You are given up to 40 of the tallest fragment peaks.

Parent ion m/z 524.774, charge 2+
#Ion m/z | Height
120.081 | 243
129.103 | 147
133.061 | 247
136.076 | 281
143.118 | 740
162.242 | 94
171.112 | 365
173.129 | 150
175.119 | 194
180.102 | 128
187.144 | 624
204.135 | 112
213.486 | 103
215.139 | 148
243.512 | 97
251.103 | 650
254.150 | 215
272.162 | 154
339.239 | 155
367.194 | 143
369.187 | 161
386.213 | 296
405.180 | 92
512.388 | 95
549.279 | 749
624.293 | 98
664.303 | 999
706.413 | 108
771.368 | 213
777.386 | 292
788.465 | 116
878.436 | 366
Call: GLTIDYPNR (prob. 99%)
Chemical formula: C46H73N13O15; Calculated mass: 1047.5349 Da; Backbone bonds with an ion: 6 of 8; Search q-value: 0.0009; From protein: Low-density lipoprotein receptor-related protein 2 (LRP2, P98164); Location: 1602-1610; Peptide ends: one end was not made by the enzyme
Assigned peaks:
175.119,y1
386.213,y3
549.279,y4
664.303,y5
777.386,y6
878.436,y7
171.112,b2
272.162,b3
369.187,y3-17
254.150,b3-18
143.118,a2
187.144,internal-LT-28
215.139,internal-LT
136.076,imm Y

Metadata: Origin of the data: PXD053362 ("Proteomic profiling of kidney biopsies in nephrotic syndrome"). This sample is of Homo sapiens origin. Kidney biopsies from children and adults with idiopathic nephrotic syndrome, classified as minimal change disease or focal segmental glomerulosclerosis across three age groups, were laser-microdissected into glomeruli and tubulointerstitium and analysed by label-free proteomics. The aim was to find proteomic patterns related to histological pattern and age. Sample details: material: laser-microdissected kidney biopsy tissue (FFPE); clinical group: idiopathic nephrotic syndrome. The protease here was trypsin. Fragment spectra were generated by HCD and measured on Orbitrap Exploris 480.